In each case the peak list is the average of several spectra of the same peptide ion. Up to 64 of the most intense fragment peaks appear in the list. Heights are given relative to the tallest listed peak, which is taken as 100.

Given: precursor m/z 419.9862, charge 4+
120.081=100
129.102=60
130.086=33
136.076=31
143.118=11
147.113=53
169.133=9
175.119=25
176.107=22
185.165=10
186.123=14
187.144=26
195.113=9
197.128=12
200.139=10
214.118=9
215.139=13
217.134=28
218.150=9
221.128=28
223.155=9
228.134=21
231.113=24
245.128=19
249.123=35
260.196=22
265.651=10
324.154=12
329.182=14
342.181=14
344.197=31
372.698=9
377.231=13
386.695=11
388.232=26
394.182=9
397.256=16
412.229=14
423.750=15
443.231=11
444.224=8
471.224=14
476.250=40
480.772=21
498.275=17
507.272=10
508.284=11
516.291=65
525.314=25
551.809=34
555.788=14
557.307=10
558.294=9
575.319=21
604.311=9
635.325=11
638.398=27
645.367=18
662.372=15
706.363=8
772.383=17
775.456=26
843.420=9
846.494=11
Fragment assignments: immonium F (120.081), y1-H2O (129.102), y1-NH3 (130.086), y1 (147.113), int(NV-CO) (186.123), int(TI-CO) (187.144), int(TI-H2O) (197.128), int(IN-CO) (200.139), int(NV) (214.118), int(TI) (215.139), a2 (221.128), int(IN) (228.134), b2-H2O (231.113), b2 (249.123), y2 (260.196), int(TIN) (329.182), b3-H2O (344.197), y6(2+) (388.232), int(ANAH) (394.182), y3 (397.256), y7(2+) (423.750), b4 (476.250), y8(2+) (480.772), y4-NH3 (508.284), y9(2+) (516.291), y4 (525.314), y10(2+) (551.809), b5-H2O (557.307), b5-NH3 (558.294), b5 (575.319), y5 (638.398), y6 (775.456), y7 (846.494)
What it could be:
  FTINVAANAHLQHIK: secure
Modified residues: none | Chemical formula: C76H121N23O20 | Monoisotopic mass: 1675.9158 Da | Intensity explained: 67% | Source protein: Iron-sulfur cluster assembly protein SufD (sufD, P77689) | Protein positions: 203-217 | Residues whose order the peaks leave open: F1-T2, I3-N4

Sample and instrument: The analysed material came from Escherichia coli. The technique used to fragment the peptides was HCD.